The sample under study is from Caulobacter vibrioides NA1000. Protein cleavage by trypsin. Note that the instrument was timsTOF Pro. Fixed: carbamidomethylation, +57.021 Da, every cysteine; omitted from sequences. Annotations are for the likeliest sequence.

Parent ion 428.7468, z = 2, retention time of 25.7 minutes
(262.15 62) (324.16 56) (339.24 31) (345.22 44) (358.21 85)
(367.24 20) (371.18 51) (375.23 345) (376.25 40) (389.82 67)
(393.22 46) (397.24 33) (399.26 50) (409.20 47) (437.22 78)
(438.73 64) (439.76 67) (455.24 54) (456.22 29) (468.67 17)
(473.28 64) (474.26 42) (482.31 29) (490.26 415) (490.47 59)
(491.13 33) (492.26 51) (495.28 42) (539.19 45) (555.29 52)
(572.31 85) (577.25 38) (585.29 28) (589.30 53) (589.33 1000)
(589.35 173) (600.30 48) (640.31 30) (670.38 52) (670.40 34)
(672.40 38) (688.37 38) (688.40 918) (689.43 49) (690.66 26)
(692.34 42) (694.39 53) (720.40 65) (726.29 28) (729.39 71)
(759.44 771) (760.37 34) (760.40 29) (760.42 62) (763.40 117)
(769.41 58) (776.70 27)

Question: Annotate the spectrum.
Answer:
m/z 262.15: y2
m/z 339.24: a4
m/z 358.21: y3-17
m/z 367.24: b4
m/z 375.23: y3
m/z 490.26: y4
m/z 589.33: y5
m/z 670.38: y6-18
m/z 688.40: y6
m/z 759.44: y7

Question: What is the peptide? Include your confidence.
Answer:
1. PAVVDLSR | 99%

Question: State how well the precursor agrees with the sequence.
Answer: Compared with the calculated m/z (428.7480), the error amounts to -2.8 ppm.

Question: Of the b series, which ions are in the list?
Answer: b4.